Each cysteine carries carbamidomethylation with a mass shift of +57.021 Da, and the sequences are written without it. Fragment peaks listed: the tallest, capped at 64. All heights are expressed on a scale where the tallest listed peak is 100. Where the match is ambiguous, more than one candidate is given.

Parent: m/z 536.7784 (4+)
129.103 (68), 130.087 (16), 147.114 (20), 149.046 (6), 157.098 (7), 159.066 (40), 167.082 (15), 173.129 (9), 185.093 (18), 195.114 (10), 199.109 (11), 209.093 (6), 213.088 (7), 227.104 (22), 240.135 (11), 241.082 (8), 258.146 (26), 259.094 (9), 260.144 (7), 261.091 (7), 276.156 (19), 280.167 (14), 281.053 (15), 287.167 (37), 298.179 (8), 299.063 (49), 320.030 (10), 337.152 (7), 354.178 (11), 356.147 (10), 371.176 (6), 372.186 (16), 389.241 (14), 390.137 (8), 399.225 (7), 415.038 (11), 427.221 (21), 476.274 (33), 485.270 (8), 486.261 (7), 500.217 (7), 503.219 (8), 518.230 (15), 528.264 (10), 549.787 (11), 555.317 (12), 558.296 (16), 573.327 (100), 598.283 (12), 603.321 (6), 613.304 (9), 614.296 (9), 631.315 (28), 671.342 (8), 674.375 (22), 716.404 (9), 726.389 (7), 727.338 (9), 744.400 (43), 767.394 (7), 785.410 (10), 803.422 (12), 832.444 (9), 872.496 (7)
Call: KMEELIKNEPEETPSIEK (prob. 99%)
Precursor error: +5.9 ppm; Backbone bonds with an ion: 13 of 17; From protein: Transcription factor SOX-5 (SOX5, P35711); Protein's organism: Homo sapiens
Assigned peaks: 129.103 [y1-H2O], 130.087 [y1-NH3], 147.114 [y1], 157.098 [internal-PS-CO], 167.082 [internal-PS-H2O], 185.093 [internal-PS], 199.109 [internal-TP], 209.093 [internal-EP-H2O], 227.104 [internal-EP], 241.082 [internal-EE-H2O], 258.146 [y2-H2O], 259.094 [internal-EE], 260.144 [b2], 261.091 [internal-ME], 276.156 [y2], 280.167 [internal-PSI-H2O], 287.167 [y5²⁺], 298.179 [internal-PSI], 356.147 [internal-EPE], 371.176 [b3-H2O], 389.241 [y3], 390.137 [internal-MEE], 399.225 [internal-TPSI], 427.221 [internal-PSIE], 476.274 [y4], 500.217 [b4-H2O], 503.219 [internal-MEEL], 518.230 [b4], 549.787 [b9-NH3²⁺], 555.317 [y5-H2O], 558.296 [b9²⁺], 573.327 [y5], 603.321 [a5], 613.304 [b5-H2O], 631.315 [b5], 671.342 [b11²⁺], 674.375 [y6], 716.404 [a6], 726.389 [b6-H2O], 744.400 [b6], 785.410 [y7-H2O], 803.422 [y7], 872.496 [b7]

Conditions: The analysed material came from Homo sapiens. enzyme=trypsin. Tandem mass spectra were obtained by HCD.